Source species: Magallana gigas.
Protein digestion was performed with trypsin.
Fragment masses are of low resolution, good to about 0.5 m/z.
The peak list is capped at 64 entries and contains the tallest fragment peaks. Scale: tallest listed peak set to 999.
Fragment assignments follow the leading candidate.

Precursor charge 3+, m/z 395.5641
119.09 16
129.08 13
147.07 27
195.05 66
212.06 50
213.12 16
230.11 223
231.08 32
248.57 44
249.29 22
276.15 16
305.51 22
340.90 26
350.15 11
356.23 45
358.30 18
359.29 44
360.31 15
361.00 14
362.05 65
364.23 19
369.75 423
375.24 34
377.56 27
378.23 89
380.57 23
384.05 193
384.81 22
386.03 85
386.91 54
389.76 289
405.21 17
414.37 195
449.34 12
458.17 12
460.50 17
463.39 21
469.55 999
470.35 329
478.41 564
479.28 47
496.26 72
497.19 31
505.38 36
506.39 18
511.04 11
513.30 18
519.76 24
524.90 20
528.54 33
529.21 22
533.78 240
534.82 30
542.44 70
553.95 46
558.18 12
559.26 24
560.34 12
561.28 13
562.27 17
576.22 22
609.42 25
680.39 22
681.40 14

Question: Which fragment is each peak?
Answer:
147.07 → y1
359.29 → y3
496.26 → y4
609.42 → y5
680.39 → y6
340.90 → y6 2+
478.41 → y8 2+
542.44 → y9 2+
230.11 → b2
505.38 → b4
576.22 → b5
463.39 → b8 2+
519.76 → b9 2+
212.06 → b2-H2O
533.78 → y9-NH3 2+ or y9-H2O 2+
389.76 → precursor-H2O 3+
360.31 → y3 iso1
497.19 → y4 iso1

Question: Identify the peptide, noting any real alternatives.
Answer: TQQFAIHVLK (99%)

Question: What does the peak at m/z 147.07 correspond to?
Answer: The identity of the m/z 147.07 peak is y1: the last residue (K), charge 1+.

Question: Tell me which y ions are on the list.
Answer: y1, y3, y4, y5, y6, y8 and y9.

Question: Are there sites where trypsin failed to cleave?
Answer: None present.

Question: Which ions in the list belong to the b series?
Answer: b2, b4, b5, b8 and b9.